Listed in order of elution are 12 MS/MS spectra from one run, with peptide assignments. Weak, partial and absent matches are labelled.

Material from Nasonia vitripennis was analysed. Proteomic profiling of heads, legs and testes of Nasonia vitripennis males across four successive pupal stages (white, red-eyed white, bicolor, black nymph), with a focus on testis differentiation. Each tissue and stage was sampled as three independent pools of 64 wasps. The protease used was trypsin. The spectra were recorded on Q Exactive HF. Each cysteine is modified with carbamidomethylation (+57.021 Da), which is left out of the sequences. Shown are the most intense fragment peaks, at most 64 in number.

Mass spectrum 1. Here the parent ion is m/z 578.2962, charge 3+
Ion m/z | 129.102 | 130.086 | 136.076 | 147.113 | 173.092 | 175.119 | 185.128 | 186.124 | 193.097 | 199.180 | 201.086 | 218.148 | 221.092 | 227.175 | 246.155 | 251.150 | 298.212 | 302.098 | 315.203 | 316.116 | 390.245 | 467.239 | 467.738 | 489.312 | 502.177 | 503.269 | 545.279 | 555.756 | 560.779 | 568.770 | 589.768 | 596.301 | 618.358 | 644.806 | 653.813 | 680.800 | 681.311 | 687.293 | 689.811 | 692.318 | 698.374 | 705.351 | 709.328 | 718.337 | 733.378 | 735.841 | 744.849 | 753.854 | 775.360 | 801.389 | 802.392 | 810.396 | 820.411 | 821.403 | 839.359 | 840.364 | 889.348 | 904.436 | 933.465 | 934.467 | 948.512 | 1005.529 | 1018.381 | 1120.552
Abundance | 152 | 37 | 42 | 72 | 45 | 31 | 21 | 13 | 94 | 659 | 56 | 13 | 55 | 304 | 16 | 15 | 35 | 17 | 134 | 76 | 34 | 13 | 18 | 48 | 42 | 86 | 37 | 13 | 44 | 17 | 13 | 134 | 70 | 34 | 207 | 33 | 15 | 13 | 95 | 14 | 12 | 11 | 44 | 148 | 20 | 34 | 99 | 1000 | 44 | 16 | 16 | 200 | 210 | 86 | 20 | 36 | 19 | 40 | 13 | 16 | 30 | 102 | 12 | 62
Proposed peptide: LLAEDADGKSDEVSRK, 99%
Peak annotations:
  753.854 y14^2
  199.180 a2
  227.175 b2
  820.411 y7
  653.813 y12^2
  810.396 y15^2
  129.102 y1-H2O
  718.337 y13^2
  596.301 y11^2
  1005.529 y9
  744.849 y14-H2O^2
  503.269 y9^2
  147.113 y1
  618.358 y5
  1120.552 y10
  201.086 AE internal
  489.312 y4
  173.092 AE-CO internal
  709.328 y13-H2O^2
  560.779 y10^2
  130.086 y1-NH3
  298.212 b3
  390.245 y3
  644.806 y12-H2O^2
  948.512 y8
  185.128 LA internal
  733.378 y6
  302.098 DAD internal
  801.389 y15-H2O^2
  186.124 GK internal

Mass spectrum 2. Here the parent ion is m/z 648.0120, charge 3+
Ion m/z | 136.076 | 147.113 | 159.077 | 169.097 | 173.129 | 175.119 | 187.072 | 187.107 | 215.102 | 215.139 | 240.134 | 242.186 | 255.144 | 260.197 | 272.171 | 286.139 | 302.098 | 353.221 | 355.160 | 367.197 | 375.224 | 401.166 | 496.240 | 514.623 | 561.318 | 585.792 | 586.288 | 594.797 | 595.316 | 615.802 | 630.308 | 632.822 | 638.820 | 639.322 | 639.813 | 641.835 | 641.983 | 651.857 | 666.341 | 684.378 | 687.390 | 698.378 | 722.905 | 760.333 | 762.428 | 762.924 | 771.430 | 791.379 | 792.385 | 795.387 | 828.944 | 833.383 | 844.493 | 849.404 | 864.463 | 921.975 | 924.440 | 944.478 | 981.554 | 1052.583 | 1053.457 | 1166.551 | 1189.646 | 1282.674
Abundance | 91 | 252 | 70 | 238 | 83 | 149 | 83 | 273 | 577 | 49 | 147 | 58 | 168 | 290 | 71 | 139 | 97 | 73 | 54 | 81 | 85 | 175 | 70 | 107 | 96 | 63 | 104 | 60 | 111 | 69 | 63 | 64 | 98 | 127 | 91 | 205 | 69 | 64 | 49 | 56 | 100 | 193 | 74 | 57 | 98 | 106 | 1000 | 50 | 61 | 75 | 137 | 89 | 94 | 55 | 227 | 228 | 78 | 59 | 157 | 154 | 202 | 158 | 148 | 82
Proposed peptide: VDADPAAIHAHGNGLKDIK, 99%
Peak annotations:
  771.430 y15^2
  215.102 b2
  260.197 y2
  187.107 a2
  147.113 y1
  169.097 PA internal
  921.975 y18^2
  864.463 y17^2
  401.166 b4
  981.554 y9
  1052.583 y10
  1189.646 y11
  240.134 PAA internal
  286.139 b3
  828.944 y16^2
  762.924 y15-NH3^2
  687.390 y13^2
  762.428 y15-H2O^2
  302.098 DAD internal
  561.318 PAAIHA internal
  844.493 y8
  375.224 y3
  187.072 DA internal
  722.905 y14^2
  353.221 PAAI internal
  159.077 DA-CO internal
  242.186 y2-H2O
  355.160 ADPA internal

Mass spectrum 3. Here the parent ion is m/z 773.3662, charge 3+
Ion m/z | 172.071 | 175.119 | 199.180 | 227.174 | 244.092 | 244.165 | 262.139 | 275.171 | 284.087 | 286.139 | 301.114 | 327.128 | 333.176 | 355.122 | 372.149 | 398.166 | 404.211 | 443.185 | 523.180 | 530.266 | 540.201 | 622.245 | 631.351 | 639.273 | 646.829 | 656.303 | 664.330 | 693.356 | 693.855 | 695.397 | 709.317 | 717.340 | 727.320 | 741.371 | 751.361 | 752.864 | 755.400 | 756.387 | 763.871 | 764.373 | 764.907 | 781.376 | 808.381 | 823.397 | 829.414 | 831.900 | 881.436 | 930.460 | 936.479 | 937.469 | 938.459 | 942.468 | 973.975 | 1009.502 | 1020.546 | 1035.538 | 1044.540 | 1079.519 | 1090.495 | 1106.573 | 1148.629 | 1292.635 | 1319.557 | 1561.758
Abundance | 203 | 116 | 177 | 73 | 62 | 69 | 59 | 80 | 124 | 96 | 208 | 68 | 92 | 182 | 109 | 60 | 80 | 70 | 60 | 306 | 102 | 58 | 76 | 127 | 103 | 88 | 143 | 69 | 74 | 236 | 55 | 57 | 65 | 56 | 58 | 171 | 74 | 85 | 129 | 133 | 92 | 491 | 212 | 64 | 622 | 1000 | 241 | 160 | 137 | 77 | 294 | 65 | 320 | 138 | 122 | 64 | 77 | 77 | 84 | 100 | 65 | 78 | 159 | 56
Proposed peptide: GNEAANVTGPDGEAVKGSPYAADK, 99%
Peak annotations:
  831.900 y17^2
  781.376 y16^2
  973.975 y20^2
  938.459 y19^2
  881.436 y18^2
  808.381 y8
  301.114 b3
  172.071 b2
  355.122 b4-NH3
  752.864 y15^2
  664.330 y6
  1009.502 y21^2
  936.479 y9
  639.273 b7-NH3
  284.087 b3-NH3
  372.149 b4
  646.829 y13^2
  540.201 b6-NH3
  1106.573 y11
  333.176 y3
  656.303 b7
  404.211 y4
  1292.635 y13
  443.185 b5
  327.128 GPDG internal
  1035.538 y10
  823.397 y17-NH3^2
  244.092 NE internal
  262.139 y2
  751.361 y7
  1561.758 y16

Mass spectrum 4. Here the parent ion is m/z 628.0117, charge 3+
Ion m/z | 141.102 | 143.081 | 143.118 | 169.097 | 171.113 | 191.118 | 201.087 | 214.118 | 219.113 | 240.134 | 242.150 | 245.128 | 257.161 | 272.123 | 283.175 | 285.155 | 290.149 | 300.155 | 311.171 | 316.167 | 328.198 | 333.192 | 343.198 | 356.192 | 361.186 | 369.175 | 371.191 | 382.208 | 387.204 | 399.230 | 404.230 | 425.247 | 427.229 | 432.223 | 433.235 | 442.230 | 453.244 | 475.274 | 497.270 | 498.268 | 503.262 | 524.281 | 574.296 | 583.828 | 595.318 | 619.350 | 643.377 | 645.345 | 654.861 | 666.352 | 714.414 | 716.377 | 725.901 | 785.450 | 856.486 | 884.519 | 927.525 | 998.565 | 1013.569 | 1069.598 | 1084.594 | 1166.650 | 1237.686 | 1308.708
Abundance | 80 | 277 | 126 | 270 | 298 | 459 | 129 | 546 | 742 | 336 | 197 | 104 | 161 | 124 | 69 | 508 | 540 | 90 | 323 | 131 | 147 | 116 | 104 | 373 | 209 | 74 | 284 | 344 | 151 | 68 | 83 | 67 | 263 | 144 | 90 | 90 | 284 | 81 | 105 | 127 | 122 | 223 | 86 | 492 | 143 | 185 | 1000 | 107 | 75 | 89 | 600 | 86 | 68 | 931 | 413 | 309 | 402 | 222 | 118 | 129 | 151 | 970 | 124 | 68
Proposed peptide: FAAAAAAAAPAAAAAAPAAEKK, 99%
Peak annotations:
  643.377 y6
  1166.650 y13
  785.450 y8
  219.113 b2
  714.414 y7
  214.118 AAA internal
  290.149 b3
  285.155 AAAA internal
  583.828 y13^2
  191.118 a2
  856.486 y9
  927.525 y10
  382.208 PAAAA internal
  240.134 AAP internal
  311.171 AAAP internal
  453.244 PAAAAA internal
  143.081 AA internal
  169.097 AP internal
  998.565 y11
  361.186 b4
  619.350 y14^2
  432.223 b5
  201.087 AE internal
  1069.598 y12
  1237.686 y14
  272.123 AAE internal
  503.262 b6
  333.192 a4
  497.270 PAAEK internal
  574.296 b7
  716.377 b9
  404.230 a5
  141.102 AP-CO internal
  654.861 y15^2
  369.175 PAAE internal
  725.901 y17^2

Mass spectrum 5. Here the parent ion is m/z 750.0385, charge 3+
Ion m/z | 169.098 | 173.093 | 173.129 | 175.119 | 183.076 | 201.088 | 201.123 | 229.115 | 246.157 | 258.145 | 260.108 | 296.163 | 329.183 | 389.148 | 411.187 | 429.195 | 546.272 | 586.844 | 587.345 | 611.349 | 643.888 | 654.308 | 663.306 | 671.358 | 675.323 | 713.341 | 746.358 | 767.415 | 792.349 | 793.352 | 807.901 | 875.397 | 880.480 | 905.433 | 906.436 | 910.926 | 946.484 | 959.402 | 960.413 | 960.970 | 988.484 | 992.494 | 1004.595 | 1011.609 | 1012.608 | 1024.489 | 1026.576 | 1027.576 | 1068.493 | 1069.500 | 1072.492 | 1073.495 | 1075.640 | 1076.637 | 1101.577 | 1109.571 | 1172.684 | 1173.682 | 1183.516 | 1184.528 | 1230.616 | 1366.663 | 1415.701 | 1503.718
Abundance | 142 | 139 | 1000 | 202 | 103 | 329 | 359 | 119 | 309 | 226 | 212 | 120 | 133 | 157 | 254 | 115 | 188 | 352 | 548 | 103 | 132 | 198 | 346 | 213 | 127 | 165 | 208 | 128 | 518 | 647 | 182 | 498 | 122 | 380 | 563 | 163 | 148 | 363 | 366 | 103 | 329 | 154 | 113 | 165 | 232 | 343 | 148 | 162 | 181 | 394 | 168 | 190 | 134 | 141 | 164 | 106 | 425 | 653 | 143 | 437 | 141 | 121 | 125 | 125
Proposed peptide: SLGAVAM[Oxidation]VHAENGDLIYENTK, 90%
Peak annotations:
  173.129 a2
  875.397 y15^2
  201.123 b2
  1024.489 y19^2
  258.145 b3
  654.308 y5
  910.926 y16^2
  992.494 y19-CH4SO^2
  173.093 y3-NH3^2
  329.183 b4
  675.323 y12-NH3^2
  1503.718 y13
  880.480 y7
  1366.663 y12
Another precursor seems to contribute: MQEM[Oxidation]VAQGQELIEAEHYAR [z=3] - y1 175.119, y2 246.157, b2 260.108, b3 389.148, y6 746.358, y8 988.484, y10 1230.616

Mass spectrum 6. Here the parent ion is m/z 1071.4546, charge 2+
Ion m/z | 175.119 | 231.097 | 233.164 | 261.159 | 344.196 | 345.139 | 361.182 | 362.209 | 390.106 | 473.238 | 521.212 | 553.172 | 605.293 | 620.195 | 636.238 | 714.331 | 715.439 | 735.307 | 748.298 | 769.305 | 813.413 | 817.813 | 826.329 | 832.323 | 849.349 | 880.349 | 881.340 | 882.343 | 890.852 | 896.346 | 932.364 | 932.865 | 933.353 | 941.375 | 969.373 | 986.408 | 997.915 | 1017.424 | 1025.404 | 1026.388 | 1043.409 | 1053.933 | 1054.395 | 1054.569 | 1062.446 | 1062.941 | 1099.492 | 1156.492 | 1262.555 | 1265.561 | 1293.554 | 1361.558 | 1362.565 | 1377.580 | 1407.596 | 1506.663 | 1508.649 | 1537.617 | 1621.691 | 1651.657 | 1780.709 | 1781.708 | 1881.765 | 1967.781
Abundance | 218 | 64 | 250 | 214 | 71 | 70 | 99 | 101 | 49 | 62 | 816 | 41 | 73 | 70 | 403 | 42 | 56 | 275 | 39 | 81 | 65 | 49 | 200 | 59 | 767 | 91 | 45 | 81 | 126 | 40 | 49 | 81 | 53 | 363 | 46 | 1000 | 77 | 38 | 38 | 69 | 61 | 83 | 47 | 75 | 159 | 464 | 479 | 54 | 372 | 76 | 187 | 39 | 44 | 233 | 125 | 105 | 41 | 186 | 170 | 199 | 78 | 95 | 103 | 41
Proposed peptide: FLTENCDYLHNVDCGER, 99%
Peak annotations:
  986.408 y8
  521.212 y4
  849.349 y7
  1099.492 y9
  1062.941 parent-NH3^2
  636.238 y5
  1262.555 y10
  941.375 y15^2
  735.307 y6
  233.164 a2
  1377.580 y11
  175.119 y1
  261.159 b2
  826.329 y13^2
  1651.657 y13
  1293.554 b10
  1537.617 y12
  1621.691 b13
  1062.446 parent-H2O^2
  890.852 y14^2
  1407.596 b11
  1506.663 b12
  362.209 b3
  361.182 y3
  1781.708 b14
  880.349 b7
  932.865 y15-NH3^2
  882.343 y14-NH3^2
  769.305 y12^2
  1780.709 y14
  997.915 y16^2
  1265.561 a10
  605.293 b5
  344.196 b3-H2O
  345.139 TEN internal
  1026.388 b8-NH3
  231.097 TE internal
  473.238 b4-H2O
  1043.409 b8
  832.323 y7-NH3
  1156.492 b9
  390.106 NCD internal
  932.364 y15-H2O^2
  817.813 y13-NH3^2
  969.373 y8-NH3
  553.172 NCDY internal
  1967.781 b16
  748.298 b6-NH3
  1025.404 b8-H2O

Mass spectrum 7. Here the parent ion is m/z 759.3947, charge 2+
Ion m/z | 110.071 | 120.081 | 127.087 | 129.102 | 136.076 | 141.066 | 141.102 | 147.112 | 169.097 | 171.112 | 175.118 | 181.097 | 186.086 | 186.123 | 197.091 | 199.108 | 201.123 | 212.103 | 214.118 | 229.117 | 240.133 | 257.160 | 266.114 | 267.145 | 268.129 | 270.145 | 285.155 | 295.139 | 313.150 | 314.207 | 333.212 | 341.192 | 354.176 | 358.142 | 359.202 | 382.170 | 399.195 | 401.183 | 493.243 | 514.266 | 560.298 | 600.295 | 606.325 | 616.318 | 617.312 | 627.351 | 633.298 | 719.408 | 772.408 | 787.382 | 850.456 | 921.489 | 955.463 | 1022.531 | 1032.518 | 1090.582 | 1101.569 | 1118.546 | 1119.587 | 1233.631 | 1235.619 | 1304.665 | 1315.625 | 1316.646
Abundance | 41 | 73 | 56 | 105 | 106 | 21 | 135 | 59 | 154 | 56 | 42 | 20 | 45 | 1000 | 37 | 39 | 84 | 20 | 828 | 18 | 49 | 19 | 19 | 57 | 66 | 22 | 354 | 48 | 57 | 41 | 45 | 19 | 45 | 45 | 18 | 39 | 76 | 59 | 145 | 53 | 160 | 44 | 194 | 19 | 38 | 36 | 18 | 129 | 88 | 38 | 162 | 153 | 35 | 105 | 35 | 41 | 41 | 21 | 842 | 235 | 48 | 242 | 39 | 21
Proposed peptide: NVANPTAMILCSVK, 99%
Peak annotations:
  186.123 a2
  1119.587 y10
  214.118 b2
  285.155 b3
  1304.665 y12
  1233.631 y11
  606.325 y5
  850.456 y7
  560.298 y10^2
  921.489 y8
  493.243 y4
  719.408 y6
  1022.531 y9
  129.102 y1-H2O
  399.195 b4
  268.129 b3-NH3
  401.183 PTAM internal
  147.112 y1
  313.150 NPT internal
  267.145 b3-H2O
  171.112 VA internal
  514.266 PTAMI internal
  295.139 NPT-H2O internal
  333.212 y3
  186.086 AN internal
  1101.569 y10-H2O
  382.170 b4-NH3
  199.108 PT internal
  617.312 y11^2
  197.091 b2-NH3
  627.351 PTAMIL internal
  270.145 PTA internal
  181.097 PT-H2O internal
  212.103 NP internal
  257.160 a3
Another precursor seems to contribute: APAVGIDLGTTYSCVGVFQHGK [z=3] - b2 169.097, b3 240.133, y3 341.192, y5 616.318, y7 772.408

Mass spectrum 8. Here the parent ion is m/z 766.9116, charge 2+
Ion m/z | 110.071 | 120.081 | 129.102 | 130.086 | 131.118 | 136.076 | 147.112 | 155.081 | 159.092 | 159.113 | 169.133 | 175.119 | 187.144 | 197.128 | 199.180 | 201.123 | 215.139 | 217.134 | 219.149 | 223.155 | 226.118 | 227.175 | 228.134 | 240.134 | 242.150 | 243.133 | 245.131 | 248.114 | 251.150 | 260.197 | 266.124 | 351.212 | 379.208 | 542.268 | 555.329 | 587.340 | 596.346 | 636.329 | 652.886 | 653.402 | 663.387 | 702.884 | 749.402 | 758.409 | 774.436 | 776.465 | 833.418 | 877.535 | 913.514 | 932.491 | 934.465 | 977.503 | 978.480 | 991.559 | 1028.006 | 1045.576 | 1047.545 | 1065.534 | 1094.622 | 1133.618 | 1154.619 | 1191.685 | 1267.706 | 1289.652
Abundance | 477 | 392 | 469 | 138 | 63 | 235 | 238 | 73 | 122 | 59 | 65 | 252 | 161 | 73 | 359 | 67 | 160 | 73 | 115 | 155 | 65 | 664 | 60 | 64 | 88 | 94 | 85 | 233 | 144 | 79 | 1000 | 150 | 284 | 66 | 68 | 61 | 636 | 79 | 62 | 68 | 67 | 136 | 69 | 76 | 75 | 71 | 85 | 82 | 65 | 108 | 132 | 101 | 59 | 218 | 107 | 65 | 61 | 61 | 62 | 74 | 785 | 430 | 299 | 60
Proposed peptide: GAHIYNTLVEFIR, 99%
Peak annotations:
  266.124 b3
  1154.619 y9
  110.071 H immonium
  120.081 F immonium
  1267.706 y10
  379.208 b4
  175.119 y1
  136.076 Y immonium
  248.114 b3-H2O
  991.559 y8
  187.144 TL-CO internal
  215.139 TL internal
  223.155 HI-CO internal
  351.212 a4
  251.150 HI internal
  702.884 y11^2
  197.128 TL-H2O internal
  776.465 y6
  663.387 y5
  542.268 b5

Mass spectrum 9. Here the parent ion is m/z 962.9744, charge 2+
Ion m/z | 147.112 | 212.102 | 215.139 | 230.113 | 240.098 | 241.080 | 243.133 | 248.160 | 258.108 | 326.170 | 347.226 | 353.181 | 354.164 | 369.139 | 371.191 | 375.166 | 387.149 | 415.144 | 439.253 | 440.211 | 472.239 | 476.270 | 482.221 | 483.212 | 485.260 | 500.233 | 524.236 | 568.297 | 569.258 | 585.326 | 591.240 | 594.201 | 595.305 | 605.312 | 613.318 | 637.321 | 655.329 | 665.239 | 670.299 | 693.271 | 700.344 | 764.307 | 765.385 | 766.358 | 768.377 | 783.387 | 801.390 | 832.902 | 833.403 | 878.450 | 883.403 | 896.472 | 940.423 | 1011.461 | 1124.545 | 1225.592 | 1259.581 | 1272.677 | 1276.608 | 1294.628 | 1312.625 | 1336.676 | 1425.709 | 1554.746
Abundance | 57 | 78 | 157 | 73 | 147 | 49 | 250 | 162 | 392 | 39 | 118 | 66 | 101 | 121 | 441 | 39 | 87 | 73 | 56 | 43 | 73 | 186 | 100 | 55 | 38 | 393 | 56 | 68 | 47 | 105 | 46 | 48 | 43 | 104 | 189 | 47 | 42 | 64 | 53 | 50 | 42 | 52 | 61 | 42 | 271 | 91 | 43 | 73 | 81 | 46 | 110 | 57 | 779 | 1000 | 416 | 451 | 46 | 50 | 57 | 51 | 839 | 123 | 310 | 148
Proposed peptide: LEQELSTLAGDYEEVTK, 99%
Peak annotations:
  1011.461 y9
  1312.625 y12
  940.423 y8
  1225.592 y11
  371.191 b3
  1124.545 y10
  500.233 b4
  258.108 EQ internal
  1425.709 y13
  768.377 y6
  243.133 b2
  613.318 b5
  476.270 y4
  248.160 y2
  215.139 a2
  1554.746 y14
  240.098 EQ-H2O internal
  369.139 EQE-H2O internal
  347.226 y3
  883.403 y7
  585.326 a5
  605.312 y5
  354.164 b3-NH3
  482.221 b4-H2O
  783.387 b7-H2O
  387.149 EQE internal
  833.403 y15-H2O^2 13C
  230.113 EQ-CO internal
  832.902 y15-H2O^2
  472.239 a4
  353.181 b3-H2O
  896.472 b8-H2O
  147.112 y1
  483.212 b4-NH3
  595.305 b5-H2O
  801.390 b7
  700.344 b6

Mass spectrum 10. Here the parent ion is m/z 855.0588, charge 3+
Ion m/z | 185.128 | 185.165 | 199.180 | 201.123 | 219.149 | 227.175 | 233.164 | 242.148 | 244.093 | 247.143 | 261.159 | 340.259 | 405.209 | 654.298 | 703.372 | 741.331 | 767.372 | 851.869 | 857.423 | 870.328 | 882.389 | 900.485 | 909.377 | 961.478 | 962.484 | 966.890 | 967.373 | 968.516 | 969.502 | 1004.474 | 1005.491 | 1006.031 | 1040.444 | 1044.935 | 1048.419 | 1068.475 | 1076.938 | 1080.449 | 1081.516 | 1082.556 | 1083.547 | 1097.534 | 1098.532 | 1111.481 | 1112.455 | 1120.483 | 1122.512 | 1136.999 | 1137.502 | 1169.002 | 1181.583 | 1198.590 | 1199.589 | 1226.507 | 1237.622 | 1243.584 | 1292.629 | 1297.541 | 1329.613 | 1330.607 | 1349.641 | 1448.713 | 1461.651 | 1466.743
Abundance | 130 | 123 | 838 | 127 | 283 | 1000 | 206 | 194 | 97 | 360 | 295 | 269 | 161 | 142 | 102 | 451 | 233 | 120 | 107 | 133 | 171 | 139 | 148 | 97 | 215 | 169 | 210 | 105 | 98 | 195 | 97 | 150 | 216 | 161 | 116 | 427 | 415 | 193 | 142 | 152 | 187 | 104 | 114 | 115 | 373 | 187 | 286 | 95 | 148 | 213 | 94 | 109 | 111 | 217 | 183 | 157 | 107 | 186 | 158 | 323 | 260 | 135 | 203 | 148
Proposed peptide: LLLAGYDDFNCNVWDSM[Oxidation]KTER, 99%
Peak annotations:
  227.175 b2
  199.180 a2
  1068.475 y8
  1076.938 y17^2
  1112.455 y18^2
  340.259 b3
  767.372 y6
  1169.002 y19^2
  1004.474 y8-CH4SO
  242.148 LAG internal
  1080.449 y18-CH4SO^2
  882.389 y7
  966.890 y15^2
  1044.935 y17-CH4SO^2
  405.209 y3
  909.377 y14^2
  1137.502 y19-CH4SO^2 13C
  851.869 y13^2
  1048.419 y16^2
  703.372 y6-CH4SO
  1136.999 y19-CH4SO^2

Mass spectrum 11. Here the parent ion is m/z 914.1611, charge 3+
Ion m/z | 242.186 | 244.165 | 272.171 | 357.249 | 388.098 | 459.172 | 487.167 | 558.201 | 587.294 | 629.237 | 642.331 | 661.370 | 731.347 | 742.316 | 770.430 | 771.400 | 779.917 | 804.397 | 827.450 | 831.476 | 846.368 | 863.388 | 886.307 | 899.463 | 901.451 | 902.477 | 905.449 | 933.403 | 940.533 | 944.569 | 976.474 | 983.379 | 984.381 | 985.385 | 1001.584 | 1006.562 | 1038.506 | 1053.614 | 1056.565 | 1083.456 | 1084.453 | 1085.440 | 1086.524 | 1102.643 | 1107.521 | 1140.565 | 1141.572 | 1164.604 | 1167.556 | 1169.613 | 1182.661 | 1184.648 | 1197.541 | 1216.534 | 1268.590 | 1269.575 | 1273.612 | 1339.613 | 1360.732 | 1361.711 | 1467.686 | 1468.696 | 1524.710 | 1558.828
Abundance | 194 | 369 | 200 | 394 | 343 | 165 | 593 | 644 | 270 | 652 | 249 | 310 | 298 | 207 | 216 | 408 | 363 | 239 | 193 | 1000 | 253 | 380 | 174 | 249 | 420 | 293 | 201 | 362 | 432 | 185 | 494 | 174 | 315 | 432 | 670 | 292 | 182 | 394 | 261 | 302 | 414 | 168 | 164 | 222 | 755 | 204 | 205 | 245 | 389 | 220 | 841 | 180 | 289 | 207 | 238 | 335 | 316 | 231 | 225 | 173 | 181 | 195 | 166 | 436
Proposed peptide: GILKPGCTLIEPTSGNTGIGLAMAAAVK, 90%
Peak annotations:
  831.476 y9
  1182.661 b11
  1001.584 y11
  1558.828 y17
  940.533 b9
  771.400 y17-NH3^2
  1053.614 b10
  779.917 y17^2
  661.370 y7
  642.331 PGCTLI internal
  1360.732 y15
  1102.643 y12
  827.450 b8
  944.569 y10

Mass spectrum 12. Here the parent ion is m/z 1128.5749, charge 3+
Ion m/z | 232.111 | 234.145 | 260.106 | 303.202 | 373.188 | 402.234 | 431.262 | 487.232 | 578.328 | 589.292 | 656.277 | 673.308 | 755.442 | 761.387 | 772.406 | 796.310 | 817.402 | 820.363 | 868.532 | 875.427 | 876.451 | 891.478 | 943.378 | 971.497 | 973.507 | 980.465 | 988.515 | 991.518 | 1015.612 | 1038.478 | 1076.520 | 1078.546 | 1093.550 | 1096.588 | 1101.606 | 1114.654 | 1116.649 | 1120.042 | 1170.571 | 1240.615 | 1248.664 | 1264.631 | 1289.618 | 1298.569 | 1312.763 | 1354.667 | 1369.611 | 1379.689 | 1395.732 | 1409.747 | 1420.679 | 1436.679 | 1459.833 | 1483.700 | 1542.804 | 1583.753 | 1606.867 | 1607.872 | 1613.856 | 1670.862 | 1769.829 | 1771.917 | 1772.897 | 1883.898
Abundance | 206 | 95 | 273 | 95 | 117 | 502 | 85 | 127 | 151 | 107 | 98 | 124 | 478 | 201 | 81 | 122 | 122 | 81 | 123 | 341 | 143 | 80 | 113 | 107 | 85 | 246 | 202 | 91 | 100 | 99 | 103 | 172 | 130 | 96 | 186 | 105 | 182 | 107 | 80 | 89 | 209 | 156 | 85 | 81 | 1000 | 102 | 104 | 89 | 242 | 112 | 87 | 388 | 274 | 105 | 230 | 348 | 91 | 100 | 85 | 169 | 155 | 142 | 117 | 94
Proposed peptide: ILGVHM[Oxidation]IGPAAGELINEAVLAMEYGASAEDVAR, 60%; something else, 40%
Peak annotations:
  875.427 y9
  589.292 y5
  1369.611 y13
  1038.478 y10
  1298.569 y12